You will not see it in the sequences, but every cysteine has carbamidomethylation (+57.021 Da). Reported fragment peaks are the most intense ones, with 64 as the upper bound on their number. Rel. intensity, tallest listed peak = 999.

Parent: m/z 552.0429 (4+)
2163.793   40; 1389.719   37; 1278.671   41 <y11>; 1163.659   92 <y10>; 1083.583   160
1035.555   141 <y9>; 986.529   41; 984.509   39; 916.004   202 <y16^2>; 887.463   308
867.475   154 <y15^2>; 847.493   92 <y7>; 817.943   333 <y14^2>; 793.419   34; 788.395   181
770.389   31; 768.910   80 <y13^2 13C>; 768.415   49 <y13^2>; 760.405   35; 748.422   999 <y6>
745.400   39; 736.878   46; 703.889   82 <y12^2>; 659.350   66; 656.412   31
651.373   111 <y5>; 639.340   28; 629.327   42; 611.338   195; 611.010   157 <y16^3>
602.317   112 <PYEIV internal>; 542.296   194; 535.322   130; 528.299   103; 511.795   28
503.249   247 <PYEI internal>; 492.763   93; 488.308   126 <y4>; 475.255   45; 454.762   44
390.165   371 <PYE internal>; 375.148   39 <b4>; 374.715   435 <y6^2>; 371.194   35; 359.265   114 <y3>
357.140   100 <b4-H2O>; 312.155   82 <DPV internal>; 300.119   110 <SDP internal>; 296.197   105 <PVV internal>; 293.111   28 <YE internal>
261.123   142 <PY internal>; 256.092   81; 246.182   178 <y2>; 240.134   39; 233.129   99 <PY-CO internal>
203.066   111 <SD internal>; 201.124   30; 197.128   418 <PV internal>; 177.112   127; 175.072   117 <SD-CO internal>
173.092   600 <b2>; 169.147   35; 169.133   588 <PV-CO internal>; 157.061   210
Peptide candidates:
* TASDPVVEKDKGMVPYEIVK	0.99
PTMs: none
Mass error: +1.2 ppm
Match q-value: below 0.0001
Source protein: Chaperone protein DnaK (dnaK, P20442)
Residues: 76-95
Protein's organism: Caulobacter vibrioides

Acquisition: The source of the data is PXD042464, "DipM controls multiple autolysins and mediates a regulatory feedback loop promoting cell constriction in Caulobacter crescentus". Sample: Caulobacter vibrioides. Recorded for this sample: strain: NA1000 derivative; material: cells; extract: anti-FLAG co-immunoprecipitation after formaldehyde crosslinking. Proteolysis: trypsin. Acquisition: HCD on Q Exactive Plus.